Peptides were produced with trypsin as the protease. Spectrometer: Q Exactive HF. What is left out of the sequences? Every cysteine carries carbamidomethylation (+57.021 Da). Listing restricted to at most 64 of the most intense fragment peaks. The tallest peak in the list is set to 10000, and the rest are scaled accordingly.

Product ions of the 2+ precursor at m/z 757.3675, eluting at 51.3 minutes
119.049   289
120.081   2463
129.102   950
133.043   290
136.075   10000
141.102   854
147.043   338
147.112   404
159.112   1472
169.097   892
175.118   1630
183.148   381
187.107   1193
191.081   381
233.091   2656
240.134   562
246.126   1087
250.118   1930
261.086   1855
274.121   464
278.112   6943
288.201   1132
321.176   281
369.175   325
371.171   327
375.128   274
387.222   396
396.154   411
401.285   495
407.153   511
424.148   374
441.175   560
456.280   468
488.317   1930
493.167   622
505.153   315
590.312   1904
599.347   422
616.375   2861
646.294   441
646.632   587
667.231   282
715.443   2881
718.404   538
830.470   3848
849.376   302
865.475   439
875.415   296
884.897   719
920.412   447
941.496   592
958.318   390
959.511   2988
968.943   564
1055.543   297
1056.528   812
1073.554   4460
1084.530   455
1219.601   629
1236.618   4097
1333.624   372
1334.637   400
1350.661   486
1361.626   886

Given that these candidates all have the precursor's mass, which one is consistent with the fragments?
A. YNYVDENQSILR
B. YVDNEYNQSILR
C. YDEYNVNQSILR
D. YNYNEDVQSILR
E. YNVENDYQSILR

D, namely YNYNEDVQSILR.

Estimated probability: 0.99
Peak annotations:
y1: 175.118
y2: 288.201
y3: 401.285
y4: 488.317
y5: 616.375
y6: 715.443
y7: 830.470
y8: 959.511
y9: 1073.554
y10: 1236.618
y11: 1350.661
b2: 278.112
b3: 441.175
y5-NH3: 599.347
y8-H2O: 941.496
y9-H2O: 1055.543
y9-NH3: 1056.528
y10-NH3: 1219.601
y11-NH3: 1333.624
b2-NH3: 261.086
b3-NH3: 424.148
b5-NH3: 667.231
a2: 250.118
int. YNE: 407.153
immonium Y: 136.075
y11-NH3+i: 1334.637